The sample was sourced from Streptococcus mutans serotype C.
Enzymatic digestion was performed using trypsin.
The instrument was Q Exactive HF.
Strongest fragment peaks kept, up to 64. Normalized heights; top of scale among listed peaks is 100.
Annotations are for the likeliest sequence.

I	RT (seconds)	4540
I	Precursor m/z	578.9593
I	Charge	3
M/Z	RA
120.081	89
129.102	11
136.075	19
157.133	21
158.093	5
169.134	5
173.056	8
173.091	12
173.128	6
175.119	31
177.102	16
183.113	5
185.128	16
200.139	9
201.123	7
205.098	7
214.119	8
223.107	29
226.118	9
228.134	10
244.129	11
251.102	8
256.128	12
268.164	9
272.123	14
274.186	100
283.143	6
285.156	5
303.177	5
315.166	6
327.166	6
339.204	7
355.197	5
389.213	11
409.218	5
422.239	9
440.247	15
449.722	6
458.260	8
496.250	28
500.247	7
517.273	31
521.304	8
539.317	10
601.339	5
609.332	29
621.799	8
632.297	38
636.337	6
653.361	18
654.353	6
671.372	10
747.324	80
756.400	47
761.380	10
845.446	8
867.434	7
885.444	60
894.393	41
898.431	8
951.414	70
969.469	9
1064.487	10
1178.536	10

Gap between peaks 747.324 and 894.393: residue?
Spacing 147.069 -> phenylalanine (F), residue mass 147.068.

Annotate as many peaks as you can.
175.119 → y1
274.186 → y2
389.213 → y3
517.273 → y4
632.297 → y5
747.324 → y6
894.393 → y7
951.414 → y8
1178.536 → y10
185.128 → b2
458.260 → b5
671.372 → b7
158.093 → y1-NH3
500.247 → y4-NH3
268.164 → b3-H2O
339.204 → b4-H2O
440.247 → b5-H2O
539.317 → b6-H2O
653.361 → b7-H2O
157.133 → a2
173.091 → internal AT
173.128 → internal TV-CO
177.102 → internal GF-CO
183.113 → internal TV-H2O
200.139 → internal NL-CO
201.123 → internal TV
205.098 → internal GF
214.119 → internal VN
226.118 → internal ATA-H2O
228.134 → internal NL
244.129 → internal ATA
285.156 → internal NLG
315.166 → internal TVN
120.081 → imm. F

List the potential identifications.
LATATVNLGFDDQDVR [99%]